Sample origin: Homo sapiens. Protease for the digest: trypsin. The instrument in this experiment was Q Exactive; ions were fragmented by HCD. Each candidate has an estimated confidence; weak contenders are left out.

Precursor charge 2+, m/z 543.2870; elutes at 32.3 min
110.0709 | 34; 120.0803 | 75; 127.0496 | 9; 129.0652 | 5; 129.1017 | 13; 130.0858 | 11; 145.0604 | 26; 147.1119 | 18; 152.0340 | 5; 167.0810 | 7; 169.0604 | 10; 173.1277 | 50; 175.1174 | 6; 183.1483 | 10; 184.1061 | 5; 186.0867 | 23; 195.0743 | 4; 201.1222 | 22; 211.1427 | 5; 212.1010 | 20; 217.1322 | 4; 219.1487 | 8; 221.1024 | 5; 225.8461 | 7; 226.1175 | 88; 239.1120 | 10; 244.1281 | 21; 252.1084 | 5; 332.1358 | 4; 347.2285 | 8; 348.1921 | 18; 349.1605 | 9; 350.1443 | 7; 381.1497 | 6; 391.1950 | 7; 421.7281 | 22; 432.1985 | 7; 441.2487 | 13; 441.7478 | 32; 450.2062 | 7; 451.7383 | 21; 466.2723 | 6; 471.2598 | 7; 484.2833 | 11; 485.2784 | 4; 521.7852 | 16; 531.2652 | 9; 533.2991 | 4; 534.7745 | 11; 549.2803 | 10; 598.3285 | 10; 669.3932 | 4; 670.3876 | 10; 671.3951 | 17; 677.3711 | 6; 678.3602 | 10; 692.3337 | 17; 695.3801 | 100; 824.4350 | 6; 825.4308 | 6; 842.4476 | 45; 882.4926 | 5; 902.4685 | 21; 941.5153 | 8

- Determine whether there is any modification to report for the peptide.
  Yes, carbamylation on the N-terminus.

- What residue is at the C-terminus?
  The residue is lysine (K).

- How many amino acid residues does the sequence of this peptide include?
  It contains 9 residues.

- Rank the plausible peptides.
  1. [Carbamyl]-TVFPNHTVK (strong)

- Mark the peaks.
  147.11 -> y1, 347.23 -> y3, 484.28 -> y4, 598.33 -> y5, 695.38 -> y6, 348.19 -> y6²⁺, 842.45 -> y7, 421.73 -> y7²⁺, 941.52 -> y8, 471.26 -> y8²⁺, 145.06 -> b1, 244.13 -> b2, 391.20 -> b3, 129.10 -> y1-H2O, 130.09 -> y1-NH3, 466.27 -> y4-H2O, 677.37 -> y6-H2O, 678.36 -> y6-NH3, 824.44 -> y7-H2O, 226.12 -> b2-H2O, 534.77 -> precursor-NH3²⁺, 173.13 -> int TV-CO, 184.11 -> int PN-CO, 201.12 -> int TV, 212.10 -> int PN, 221.10 -> int HT-H2O, 239.11 -> int HT, 252.11 -> int NH, 349.16 -> int PNH, 450.21 -> int PNHT, 110.07 -> immonium H, 120.08 -> immonium F, 825.43 -> y7-H2O M+1

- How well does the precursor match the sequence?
  Theory gives m/z 543.2905; the error is then -6.5 ppm.

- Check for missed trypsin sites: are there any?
  No, none.

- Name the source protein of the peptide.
  AT-rich interactive domain-containing protein 2 (ARID2, Q68CP9), residues 573 to 581.

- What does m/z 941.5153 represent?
  The peak at m/z 941.5153 is assigned to y8, which represents the last 8 residues (VFPNHTVK), charge 1+.